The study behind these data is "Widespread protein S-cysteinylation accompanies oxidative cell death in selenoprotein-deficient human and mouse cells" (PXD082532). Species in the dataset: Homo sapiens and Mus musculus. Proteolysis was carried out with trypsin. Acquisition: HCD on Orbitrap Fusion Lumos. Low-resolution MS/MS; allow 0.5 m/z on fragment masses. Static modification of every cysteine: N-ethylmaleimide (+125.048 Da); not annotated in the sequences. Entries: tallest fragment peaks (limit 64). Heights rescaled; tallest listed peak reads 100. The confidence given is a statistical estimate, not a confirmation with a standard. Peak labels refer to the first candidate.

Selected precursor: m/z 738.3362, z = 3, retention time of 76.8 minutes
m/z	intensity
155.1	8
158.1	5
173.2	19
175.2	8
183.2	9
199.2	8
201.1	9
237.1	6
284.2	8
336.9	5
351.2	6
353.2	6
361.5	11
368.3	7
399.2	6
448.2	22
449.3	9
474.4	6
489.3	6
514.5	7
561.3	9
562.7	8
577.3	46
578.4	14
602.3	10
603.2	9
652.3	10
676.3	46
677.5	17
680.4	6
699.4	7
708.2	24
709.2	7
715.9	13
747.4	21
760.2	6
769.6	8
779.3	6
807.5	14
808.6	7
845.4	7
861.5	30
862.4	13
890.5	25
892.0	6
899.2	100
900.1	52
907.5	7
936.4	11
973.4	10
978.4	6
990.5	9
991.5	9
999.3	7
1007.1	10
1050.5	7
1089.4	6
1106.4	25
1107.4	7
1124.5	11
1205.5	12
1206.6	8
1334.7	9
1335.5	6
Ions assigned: 158.1 y1-NH3, 175.2 y1, 183.2 b2-H2O, 201.1 b2, 284.2 b3-H2O, 399.2 b4-H2O, 448.2 y3, 449.3 y3 13C, 562.7 b9²⁺, 577.3 y4, 578.4 y4 13C, 652.3 b6-H2O, 676.3 y5, 677.5 y5 13C, 747.4 y6, 769.6 b13²⁺, 861.5 y7, 862.4 y7 13C, 899.2 y14²⁺, 973.4 y8-NH3, 978.4 b8-NH3, 990.5 y8, 1007.1 y16²⁺, 1124.5 b9, 1205.5 b10-H2O, 1206.6 b10-H2O 13C
Peptide: EATDPRPCEVENAVESWR - secure
Chemical formula: C93H141N27O34S
Precursor mass error: +0.6 ppm
Bonds covered: 10 of 17
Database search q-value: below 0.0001
Source protein: F-actin-capping protein subunit alpha-2 (CAPZA2, P47755)
Residues: 104-121
Measured neutral mass: 2211.987 Da